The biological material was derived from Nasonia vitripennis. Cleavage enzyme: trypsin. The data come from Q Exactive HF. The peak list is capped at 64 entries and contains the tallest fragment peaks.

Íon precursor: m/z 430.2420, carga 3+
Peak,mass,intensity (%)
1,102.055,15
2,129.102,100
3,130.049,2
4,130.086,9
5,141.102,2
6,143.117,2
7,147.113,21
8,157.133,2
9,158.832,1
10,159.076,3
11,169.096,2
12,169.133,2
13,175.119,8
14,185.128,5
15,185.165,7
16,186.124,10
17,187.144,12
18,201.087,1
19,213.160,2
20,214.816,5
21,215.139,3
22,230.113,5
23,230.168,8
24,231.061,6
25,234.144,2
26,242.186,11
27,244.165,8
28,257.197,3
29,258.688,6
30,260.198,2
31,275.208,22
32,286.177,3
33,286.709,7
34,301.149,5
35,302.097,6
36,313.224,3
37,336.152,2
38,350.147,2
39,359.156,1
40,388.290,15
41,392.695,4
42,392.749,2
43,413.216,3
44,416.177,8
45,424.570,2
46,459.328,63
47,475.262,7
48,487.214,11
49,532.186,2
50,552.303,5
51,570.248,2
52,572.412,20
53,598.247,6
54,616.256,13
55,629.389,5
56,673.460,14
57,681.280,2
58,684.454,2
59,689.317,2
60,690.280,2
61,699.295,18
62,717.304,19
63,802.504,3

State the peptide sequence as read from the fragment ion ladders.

Since the precursor at m/z 430.2420 has charge 3+, its neutral mass is 1287.704 Da.

In the y series, reading runs from the C-terminus and begins at water plus a proton (19.018):
y1 147.113: +128.095 = K
y2 275.208: +128.095 = K
y3 388.290: +113.082 = L/I
y4 459.328: +71.038 = A
y5 572.412: +113.084 = L/I
y6 673.460: +101.048 = T
y7 802.504: +129.044 = E
Step from the final y ion to the whole peptide (MH+): 486.21 = residues not identified by this step

Take a proton (1.007) as the start and read the b series from the N-terminus:
b2 186.124: +185.117 = possibly G + K
b3 301.149: +115.025 = D
b4 416.177: +115.028 = D
b5 487.214: +71.037 = A
b6 616.256: +129.042 = E
b7 717.304: +101.048 = T

Partial sequence: [185.117]DDAETLALKK. L stands for leucine or isoleucine, which have the same mass.

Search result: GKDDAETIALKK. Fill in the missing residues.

- GK: calculated 185.116, observed 185.117
The whole peptide comes to 1287.703 Da, against 1287.704 measured.

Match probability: 99%
Assignments:
147.113	y1
275.208	y2
388.290	y3
459.328	y4
230.168	y4++
572.412	y5
286.709	y5++
673.460	y6
802.504	y7
552.303	y10++
186.124	b2
301.149	b3
416.177	b4
487.214	b5
616.256	b6
717.304	b7
359.156	b7++
129.102	y1-H2O
130.086	y1-NH3
257.197	y2-H2O
392.749	y7-H2O++
169.096	b2-NH3
598.247	b6-H2O
699.295	b7-H2O
350.147	b7-H2O++
424.570	prec-NH3+++
157.133	int(IA-CO)
185.128	int(IA)
187.144	int(TI-CO)
201.087	int(AE)
215.139	int(TI)
231.061	int(DD)
242.186	int(LK)
286.177	int(TIA)
302.097	int(DDA)
313.224	int(ALK)
102.055	imm. E